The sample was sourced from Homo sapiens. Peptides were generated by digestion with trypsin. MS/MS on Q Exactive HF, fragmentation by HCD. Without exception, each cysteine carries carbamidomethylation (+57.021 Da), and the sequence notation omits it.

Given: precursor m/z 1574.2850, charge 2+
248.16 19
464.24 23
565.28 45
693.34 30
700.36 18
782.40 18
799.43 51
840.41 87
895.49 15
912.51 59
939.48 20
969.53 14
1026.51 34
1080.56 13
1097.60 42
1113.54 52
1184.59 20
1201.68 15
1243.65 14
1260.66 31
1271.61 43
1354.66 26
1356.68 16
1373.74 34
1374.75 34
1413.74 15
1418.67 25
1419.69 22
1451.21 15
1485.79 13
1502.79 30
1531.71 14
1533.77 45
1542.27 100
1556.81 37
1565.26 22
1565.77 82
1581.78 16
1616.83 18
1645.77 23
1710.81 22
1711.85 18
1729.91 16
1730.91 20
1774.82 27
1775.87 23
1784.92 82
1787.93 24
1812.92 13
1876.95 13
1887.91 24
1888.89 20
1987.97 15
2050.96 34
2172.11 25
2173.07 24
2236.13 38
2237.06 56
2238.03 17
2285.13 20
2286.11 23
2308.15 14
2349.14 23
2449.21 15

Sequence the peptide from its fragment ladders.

Charge 2+ and m/z 1574.2850 put the neutral mass of the precursor at 3146.555 Da.

The y ions, taken from the C-terminus, build up from water plus a proton (19.018):
y2 248.16: +229.14 = maybe K + T; order not shown
y4 464.24: +216.08 = maybe D + T, or E + S; order not shown
y5 565.28: +101.04 = T
y6 693.34: +128.06 = Q
y7 840.41: +147.07 = F
y8 939.48: +99.07 = V
y9 1026.51: +87.03 = S
y10 1113.54: +87.03 = S
y11 1184.59: +71.05 = A
y12 1271.61: +87.02 = S
y ion 1645.77: +374.16 = a gap, left open
y ion 1774.82: +129.05 = E
y ion 1887.91: +113.09 = L/I
y ion 2050.96: +163.05 = Y
Going from the last y ion to the whole peptide (MH+): 1096.60 = a gap, left open

b-ion series, N-terminus onward, starting at 1.007 (a proton):
b ion 700.36: +699.35 = a gap, left open
b ion 799.43: +99.07 = V
b ion 912.51: +113.08 = L/I
b ion 969.53: +57.02 = G
b ion 1097.60: +128.07 = Q
b ion 1260.66: +163.06 = Y
b ion 1373.74: +113.08 = L/I
b ion 1502.79: +129.05 = E
b ion 1616.83: +114.04 = N
b ion 1729.91: +113.08 = L/I
b ion 1876.95: +147.04 = M(+15.99)
b ion 2308.15: +431.20 = a gap, left open

Partial sequence: <699.35>VLGQYLENLM[Oxidation]SASSVFQT<216.08><229.14>. L is written for L/I.

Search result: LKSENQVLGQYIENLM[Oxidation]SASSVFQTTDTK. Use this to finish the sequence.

The gap of 699.35 is LKSENQ, calculated 699.355.
The gap of 216.08 is TD, calculated 216.075.
The gap of 229.14 is TK, calculated 229.143.
Peptide mass: 3146.544 Da (calculated).

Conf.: 0.99
Fragment ions: 248.16 [y2] | 464.24 [y4] | 565.28 [y5] | 693.34 [y6] | 700.36 [b6] | 782.40 [b7-NH3] | 799.43 [b7] | 840.41 [y7] | 895.49 [b8-NH3] | 912.51 [b8] | 939.48 [y8] | 969.53 [b9] | 1026.51 [y9] | 1080.56 [b10-NH3] | 1097.60 [b10] | 1113.54 [y10] | 1184.59 [y11] | 1243.65 [b11-NH3] | 1260.66 [b11] | 1271.61 [y12] | 1373.74 [b12] | 1374.75 [b12 isotope] | 1418.67 [y13] | 1502.79 [b13] | 1565.26 [precursor-H2O^2+] | 1565.77 [precursor-NH3^2+] | 1581.78 [y15-CH4SO] | 1616.83 [b14] | 1645.77 [y15] | 1710.81 [y16-CH4SO] | 1729.91 [b15] | 1730.91 [b15 isotope] | 1774.82 [y16] | 1876.95 [b16] | 1887.91 [y17] | 2050.96 [y18] | 2285.13 [y21-CH4SO] | 2308.15 [b21] | 2349.14 [y21]